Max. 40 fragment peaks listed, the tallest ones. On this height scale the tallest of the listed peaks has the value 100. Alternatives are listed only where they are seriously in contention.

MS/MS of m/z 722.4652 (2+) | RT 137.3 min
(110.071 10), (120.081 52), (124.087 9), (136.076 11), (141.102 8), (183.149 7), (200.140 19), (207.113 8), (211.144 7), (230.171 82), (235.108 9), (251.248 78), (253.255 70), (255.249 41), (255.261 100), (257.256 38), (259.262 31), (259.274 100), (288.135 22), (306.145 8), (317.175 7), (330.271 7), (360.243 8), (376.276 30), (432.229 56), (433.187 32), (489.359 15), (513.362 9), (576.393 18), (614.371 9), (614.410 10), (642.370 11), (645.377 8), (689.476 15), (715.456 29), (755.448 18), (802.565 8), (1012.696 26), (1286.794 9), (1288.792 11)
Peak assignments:
| m/z | ion |
|---|---|
| 376.28 | y1 +K(tmt) |
| 489.36 | y2 +L |
| 576.39 | y3 +S |
| 689.48 | y4 +I |
| 802.57 | y5 +L |
| 1012.70 | y7 +PI |
| 432.23 | b2 +(tmt)-SD |
| 642.37 | b4 +PI |
| 755.45 | b5 +L |
| 614.37 | a4 |
| 230.17 | cleaved tag |
Top candidate: (tmt)-SDPILISLK(tmt) [99%]
Modifications: a TMT 6/10/11-plex tag on the N-terminus and a TMT 6/10/11-plex tag on K9
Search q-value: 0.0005
Taxon: Mytilus galloprovincialis
Precursor neutral mass: 1442.916 Da

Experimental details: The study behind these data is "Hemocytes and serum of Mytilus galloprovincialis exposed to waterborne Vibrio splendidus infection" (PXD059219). The sample was obtained from Mytilus galloprovincialis. The sample: run type: fraction series; material: hemocytes; tmt mix: 5 control and 5 Vibrio splendidus infected pools; fraction: high pH fraction 6. The digest was prepared with trypsin. The spectra were recorded on LTQ Orbitrap Elite.